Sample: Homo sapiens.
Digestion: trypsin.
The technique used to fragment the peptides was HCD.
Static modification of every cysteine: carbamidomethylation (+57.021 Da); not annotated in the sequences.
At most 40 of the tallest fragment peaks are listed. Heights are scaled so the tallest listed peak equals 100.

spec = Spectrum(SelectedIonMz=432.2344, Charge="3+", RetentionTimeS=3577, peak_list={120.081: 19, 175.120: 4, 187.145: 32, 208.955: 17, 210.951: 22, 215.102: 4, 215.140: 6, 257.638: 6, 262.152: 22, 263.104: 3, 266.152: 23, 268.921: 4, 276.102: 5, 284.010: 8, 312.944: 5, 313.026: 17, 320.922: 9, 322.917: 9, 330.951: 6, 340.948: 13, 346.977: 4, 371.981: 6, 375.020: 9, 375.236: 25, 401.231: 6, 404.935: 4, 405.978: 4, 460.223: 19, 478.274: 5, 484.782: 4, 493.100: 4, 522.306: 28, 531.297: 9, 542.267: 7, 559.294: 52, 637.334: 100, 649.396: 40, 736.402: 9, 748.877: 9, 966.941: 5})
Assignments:
mz,ion
175.120,y1 +R
262.152,y2 +S
375.236,y3 +L
522.306,y4 +F
637.334,y5 +D
736.402,y6 +V
460.223,b4
559.294,b5 +V
542.267,b5-NH3
531.297,a5
215.102,int. VD
263.104,int. DF
276.102,int. M(+15.99)Q
120.081,Imm-F
Peptide: ALM(+15.99)QVVDFLSR [99%]
Mods: oxidation on M3 | Calculated monoisotopic mass: 1293.6751 Da | Precursor error: +4.8 ppm | Explained intensity: 53% | Cleavages seen: 7 of 10 | Observed mass: 1293.681 Da | Order taken from the database: A1-Q4